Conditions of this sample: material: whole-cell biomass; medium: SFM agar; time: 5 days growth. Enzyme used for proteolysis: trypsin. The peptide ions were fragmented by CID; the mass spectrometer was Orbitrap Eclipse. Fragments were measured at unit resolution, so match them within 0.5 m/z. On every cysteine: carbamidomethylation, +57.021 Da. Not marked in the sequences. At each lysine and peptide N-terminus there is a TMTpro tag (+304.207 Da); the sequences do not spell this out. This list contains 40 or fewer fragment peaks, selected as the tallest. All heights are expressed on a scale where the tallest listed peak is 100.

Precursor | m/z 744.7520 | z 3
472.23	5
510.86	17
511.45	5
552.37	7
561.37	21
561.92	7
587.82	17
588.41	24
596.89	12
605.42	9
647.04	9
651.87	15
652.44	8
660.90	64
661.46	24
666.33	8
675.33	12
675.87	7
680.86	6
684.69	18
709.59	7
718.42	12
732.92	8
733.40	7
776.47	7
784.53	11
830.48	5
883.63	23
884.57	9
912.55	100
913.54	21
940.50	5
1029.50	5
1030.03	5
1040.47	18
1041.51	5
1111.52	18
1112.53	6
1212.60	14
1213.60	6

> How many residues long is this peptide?
The peptide has 19 residues.

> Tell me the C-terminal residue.
R, that is, arginine.

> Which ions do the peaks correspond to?
472.23 y4 | 912.55 y9 | 1040.47 y10 | 1111.52 y11 | 1212.60 y12 | 675.33 y13++ | 588.41 b3 | 784.53 b5 | 883.63 b6 | 561.37 b8++ | 596.89 b9++ | 660.90 b10++ | 709.59 b11++ | 830.48 b14++ | 1030.03 b18++ | 666.33 y13-H2O++ | 651.87 b10-H2O++ | 884.57 b6 isotope | 913.54 y9 isotope | 1041.51 y10 isotope | 1112.53 y11 isotope | 1213.60 y12 isotope

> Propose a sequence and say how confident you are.
LGIPVVHTAQPGGQTPAER, probability 0.99

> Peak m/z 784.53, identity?
m/z 784.53 is identified as b5, representing the first 5 residues (LGIPV), charge 1+.

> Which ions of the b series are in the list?
b3, b5, b6, b8, b9, b10, b11, b14 and b18.

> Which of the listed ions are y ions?
y4, y9, y10, y11, y12 and y13.

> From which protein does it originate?
Isochorismatase of siderophore biosynthesis (KY5_3431, A0A291Q9S4), residues 70 to 88.